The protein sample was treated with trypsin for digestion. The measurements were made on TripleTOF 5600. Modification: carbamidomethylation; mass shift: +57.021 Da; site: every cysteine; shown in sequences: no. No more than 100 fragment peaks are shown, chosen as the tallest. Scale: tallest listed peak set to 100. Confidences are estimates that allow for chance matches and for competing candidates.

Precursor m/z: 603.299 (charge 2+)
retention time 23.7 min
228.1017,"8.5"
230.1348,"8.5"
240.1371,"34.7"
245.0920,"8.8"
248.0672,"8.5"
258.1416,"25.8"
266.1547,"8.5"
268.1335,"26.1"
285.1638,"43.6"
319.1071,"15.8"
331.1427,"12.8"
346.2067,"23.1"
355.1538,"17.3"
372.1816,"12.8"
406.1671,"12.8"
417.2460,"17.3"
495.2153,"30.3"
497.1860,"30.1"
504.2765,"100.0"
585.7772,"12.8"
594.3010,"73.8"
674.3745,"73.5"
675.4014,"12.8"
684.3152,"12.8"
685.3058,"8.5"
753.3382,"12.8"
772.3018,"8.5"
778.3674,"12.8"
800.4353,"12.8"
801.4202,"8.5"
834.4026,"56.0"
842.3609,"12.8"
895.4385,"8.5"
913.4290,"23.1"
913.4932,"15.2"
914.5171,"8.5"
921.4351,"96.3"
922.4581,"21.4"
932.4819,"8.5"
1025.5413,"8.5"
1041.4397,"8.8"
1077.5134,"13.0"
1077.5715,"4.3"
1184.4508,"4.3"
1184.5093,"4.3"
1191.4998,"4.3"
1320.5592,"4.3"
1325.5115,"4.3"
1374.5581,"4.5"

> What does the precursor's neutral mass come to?
The neutral mass is 1204.583 Da, from (m/z − 1.00728) × 2.

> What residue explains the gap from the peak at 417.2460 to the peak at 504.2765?
Spacing 87.0305 -> serine (S), residue mass 87.0320.

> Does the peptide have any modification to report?
No, none to report.

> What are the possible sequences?
1. QGVSCAVSAAQK 0.99

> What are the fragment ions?
346.2067 [y_3 +AQK] | 417.2460 [y_4 +A] | 504.2765 [y_5 +S] | 674.3745 [y_7 +AV] | 834.4026 [y_8 +C] | 921.4351 [y_9 +S] | 1077.5134 [y_11 +GV] | 372.1816 [b_4] | 258.1416 [y_2-17] | 268.1335 [b_3-17] | 355.1538 [b_4-17] | 684.3152 [b_7-18] | 685.3058 [b_7-17] | 842.3609 [b_9-18] | 913.4290 [b_10-18] | 594.3010 [prec-18^2] | 248.0672 [int SC]

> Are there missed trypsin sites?
No missed cleavages.

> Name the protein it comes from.
Large ribosomal subunit protein uL6 (A0A8C7TPI5), residues 153 to 164; it is shared, with other genes numbering 5.

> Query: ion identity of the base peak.
The peak at m/z 504.2765 comes from y_5, that is, the last 5 residues (SAAQK), charge 1+.